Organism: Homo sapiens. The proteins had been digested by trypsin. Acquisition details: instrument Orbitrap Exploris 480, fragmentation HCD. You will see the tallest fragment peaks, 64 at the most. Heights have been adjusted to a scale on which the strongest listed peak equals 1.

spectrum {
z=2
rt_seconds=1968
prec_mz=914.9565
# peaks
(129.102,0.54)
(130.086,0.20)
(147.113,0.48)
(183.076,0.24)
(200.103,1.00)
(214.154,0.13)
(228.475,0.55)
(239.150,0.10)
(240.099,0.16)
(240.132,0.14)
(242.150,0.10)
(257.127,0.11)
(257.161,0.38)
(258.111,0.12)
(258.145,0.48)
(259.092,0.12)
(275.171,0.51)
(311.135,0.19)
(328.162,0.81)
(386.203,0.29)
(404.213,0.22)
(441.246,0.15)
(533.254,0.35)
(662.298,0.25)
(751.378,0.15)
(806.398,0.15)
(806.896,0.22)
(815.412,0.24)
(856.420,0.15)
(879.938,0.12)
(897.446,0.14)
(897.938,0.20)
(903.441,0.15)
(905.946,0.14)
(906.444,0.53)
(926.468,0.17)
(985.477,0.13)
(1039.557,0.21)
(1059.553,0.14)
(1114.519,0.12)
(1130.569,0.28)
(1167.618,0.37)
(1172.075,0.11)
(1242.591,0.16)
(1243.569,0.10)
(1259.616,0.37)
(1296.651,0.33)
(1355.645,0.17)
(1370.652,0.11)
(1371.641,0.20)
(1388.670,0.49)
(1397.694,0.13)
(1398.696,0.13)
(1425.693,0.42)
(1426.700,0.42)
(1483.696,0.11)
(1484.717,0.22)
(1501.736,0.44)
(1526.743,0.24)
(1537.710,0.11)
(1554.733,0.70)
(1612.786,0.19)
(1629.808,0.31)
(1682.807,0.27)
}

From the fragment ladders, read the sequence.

Precursor m/z 914.9565, charge 2+, neutral mass 1827.898 Da.

y-ion ladder, read starting at the C-terminus, from H2O plus a proton (19.018):
y1 147.113: +128.095 = K
y2 275.171: +128.058 = Q
y3 404.213: +129.042 = E
y4 533.254: +129.041 = E
y5 662.298: +129.044 = E
y7 903.441: +241.143 = possibly L/I + Q
y8 1059.553: +156.112 = R
y10 1259.616: +200.063 = possibly A + E, or C + P
y11 1388.670: +129.054 = E
y12 1501.736: +113.066 = L/I
y13 1629.808: +128.072 = Q
Mass difference, last y ion to MH+: 199.10 = possibly A + Q

b ions in order from the N-terminus, measured from a proton (1.007):
b2 200.103: +199.096 = possibly A + Q
b3 328.162: +128.059 = Q
b4 441.246: +113.084 = L/I
b ion 926.468: +485.222 = residues left unassigned
b ion 1039.557: +113.089 = L/I
b ion 1167.618: +128.061 = Q
b ion 1296.651: +129.033 = E
b ion 1425.693: +129.042 = E
b ion 1554.733: +129.040 = E
b ion 1682.807: +128.074 = Q
From the last b ion up to MH+ less water: 128.09 = K

Together the steps give (199.096 Da)QLE(200.063 Da)RLQEEEQK, with each open stretch written as its mass. L is written for L/I.

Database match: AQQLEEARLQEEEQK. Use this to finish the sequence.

199.096 Da is AQ, whose residues add up to 199.096.
200.063 Da is EA, whose residues add up to 200.080.
Peptide mass: 1827.896 Da (calculated).

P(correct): 0.99
Assigned peaks:
| m/z | ion |
|---|---|
| 129.102 | y1-H2O+ |
| 130.086 | y1-NH3+ |
| 147.113 | y1+ |
| 183.076 | b2-NH3+ |
| 200.103 | b2+ |
| 214.154 | QL-CO internal |
| 242.150 | QL internal |
| 257.161 | y2-H2O+ |
| 258.145 | y2-NH3+ |
| 259.092 | EE internal |
| 275.171 | y2+ |
| 311.135 | b3-NH3+ |
| 328.162 | b3+ |
| 386.203 | y3-H2O+ |
| 404.213 | y3+ |
| 441.246 | b4+ |
| 533.254 | y4+ |
| 662.298 | y5+ |
| 751.378 | y12++ |
| 806.398 | y13-H2O++ |
| 806.896 | y13-NH3++ |
| 815.412 | y13++ |
| 903.441 | y7+ |
| 905.946 | prec-H2O++ |
| 906.444 | prec-NH3++ |
| 926.468 | b8+ |
| 1039.557 | b9+ |
| 1059.553 | y8+ |
| 1130.569 | y9+ |
| 1167.618 | b10+ |
| 1242.591 | y10-NH3+ |
| 1259.616 | y10+ |
| 1296.651 | b11+ |
| 1370.652 | y11-H2O+ |
| 1371.641 | y11-NH3+ |
| 1388.670 | y11+ |
| 1397.694 | a12+ |
| 1398.696 | a12+ M+1 |
| 1425.693 | b12+ |
| 1426.700 | b12+ M+1 |
| 1484.717 | y12-NH3+ |
| 1501.736 | y12+ |
| 1526.743 | a13+ |
| 1537.710 | b13-NH3+ |
| 1554.733 | b13+ |
| 1612.786 | y13-NH3+ |
| 1629.808 | y13+ |
| 1682.807 | b14+ |